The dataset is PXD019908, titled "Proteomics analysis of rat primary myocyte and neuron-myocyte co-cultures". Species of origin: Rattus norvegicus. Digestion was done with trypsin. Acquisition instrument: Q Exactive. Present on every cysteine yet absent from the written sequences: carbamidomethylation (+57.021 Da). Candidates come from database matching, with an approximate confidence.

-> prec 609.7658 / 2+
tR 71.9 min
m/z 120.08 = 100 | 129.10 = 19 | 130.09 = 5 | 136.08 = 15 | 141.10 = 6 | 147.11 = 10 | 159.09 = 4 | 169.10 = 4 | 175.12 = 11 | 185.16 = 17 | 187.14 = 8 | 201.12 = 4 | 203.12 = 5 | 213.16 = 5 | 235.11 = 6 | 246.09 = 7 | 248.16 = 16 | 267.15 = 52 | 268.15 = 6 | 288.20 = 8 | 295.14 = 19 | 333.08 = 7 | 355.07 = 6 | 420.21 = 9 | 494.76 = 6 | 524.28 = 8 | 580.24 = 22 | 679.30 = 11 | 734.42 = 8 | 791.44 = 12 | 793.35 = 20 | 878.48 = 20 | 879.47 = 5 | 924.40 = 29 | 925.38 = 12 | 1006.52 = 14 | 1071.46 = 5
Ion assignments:
m/z 120.08: immonium F
m/z 267.15: a2
m/z 924.40: y8
m/z 580.24: y5
m/z 793.35: y7
m/z 129.10: y1-H2O
m/z 295.14: b2
m/z 248.16: y2
m/z 679.30: y6
m/z 147.11: y1
m/z 420.21: y4
m/z 333.08: int. CGD
m/z 246.09: int. MN
m/z 130.09: y1-NH3
m/z 1071.46: y9
ID: FFMNVCGDTK (0.99)
Monoisotopic mass: 1217.5209 Da
Error: -3.2 ppm
Share of listed intensity explained: 63%
Backbone bonds with an ion: 8 of 9
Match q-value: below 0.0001
Order not shown by the fragments: G7-D8
Likely also present: LVQSGPLTTFR (2+), giving y1 175.12, b2 213.16, y4 524.28, y6 734.42, y7 791.44, y9 1006.52